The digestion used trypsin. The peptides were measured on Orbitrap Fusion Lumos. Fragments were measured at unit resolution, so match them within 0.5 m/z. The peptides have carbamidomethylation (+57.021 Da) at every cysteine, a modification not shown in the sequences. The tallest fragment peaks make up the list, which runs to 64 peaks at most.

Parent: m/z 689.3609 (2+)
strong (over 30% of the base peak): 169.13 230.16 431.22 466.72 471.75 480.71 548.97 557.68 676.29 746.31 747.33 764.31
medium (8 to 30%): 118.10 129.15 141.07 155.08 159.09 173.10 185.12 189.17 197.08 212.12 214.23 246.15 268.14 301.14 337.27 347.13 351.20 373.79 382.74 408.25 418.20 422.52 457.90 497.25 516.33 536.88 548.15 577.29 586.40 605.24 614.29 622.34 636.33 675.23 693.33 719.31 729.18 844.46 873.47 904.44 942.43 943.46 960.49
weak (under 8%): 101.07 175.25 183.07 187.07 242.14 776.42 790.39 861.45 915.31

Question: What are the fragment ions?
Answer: a1 = 101.07, y1 = 118.10, y2 = 189.17, a2 = 214.23, b2 = 242.14, y3 = 246.15, y4 = 347.13, y5 = 418.20, b9^2+ = 431.22, b10^2+ = 480.71, b5-NH3 = 548.15, b6-NH3 = 605.24, y7 = 614.29, b6 = 622.34, b7-H2O = 675.23, b7-NH3 = 676.29, b7 = 693.33, b8-H2O = 746.31, b8-NH3 = 747.33, b8 = 764.31, b9-NH3 = 844.46, b9 = 861.45, b10-H2O = 942.43, b10-NH3 = 943.46, b10 = 960.49

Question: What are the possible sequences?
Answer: QLGEHGAAPVATGAV, 99%

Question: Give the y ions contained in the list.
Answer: y1, y2, y3, y4, y5 and y7.